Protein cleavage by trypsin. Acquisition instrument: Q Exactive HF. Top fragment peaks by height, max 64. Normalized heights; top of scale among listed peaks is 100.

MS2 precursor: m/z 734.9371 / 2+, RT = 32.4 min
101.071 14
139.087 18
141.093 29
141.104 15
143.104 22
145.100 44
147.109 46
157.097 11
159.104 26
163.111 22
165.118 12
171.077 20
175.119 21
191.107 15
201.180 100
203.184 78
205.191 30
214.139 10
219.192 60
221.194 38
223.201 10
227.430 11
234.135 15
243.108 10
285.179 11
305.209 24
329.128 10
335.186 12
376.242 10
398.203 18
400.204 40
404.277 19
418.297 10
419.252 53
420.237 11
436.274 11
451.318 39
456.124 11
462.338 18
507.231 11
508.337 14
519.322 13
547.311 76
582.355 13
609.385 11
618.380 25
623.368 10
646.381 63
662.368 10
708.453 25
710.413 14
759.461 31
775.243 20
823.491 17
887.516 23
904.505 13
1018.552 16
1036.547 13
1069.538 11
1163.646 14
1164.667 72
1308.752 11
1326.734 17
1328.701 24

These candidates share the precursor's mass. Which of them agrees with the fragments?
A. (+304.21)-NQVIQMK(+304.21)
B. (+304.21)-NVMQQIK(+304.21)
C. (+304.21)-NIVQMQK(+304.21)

A fits best. Ion matches (b and y): 10 for A, 3 for B and 5 for C.

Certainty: secure
Fragment matches:
451.318: y1
582.355: y2
710.413: y3
823.491: y4
419.252: b1
547.311: b2
646.381: b3
759.461: b4
887.516: b5
1018.552: b6
519.322: a2
618.380: a3
101.071: imm. Q
305.209: intact tag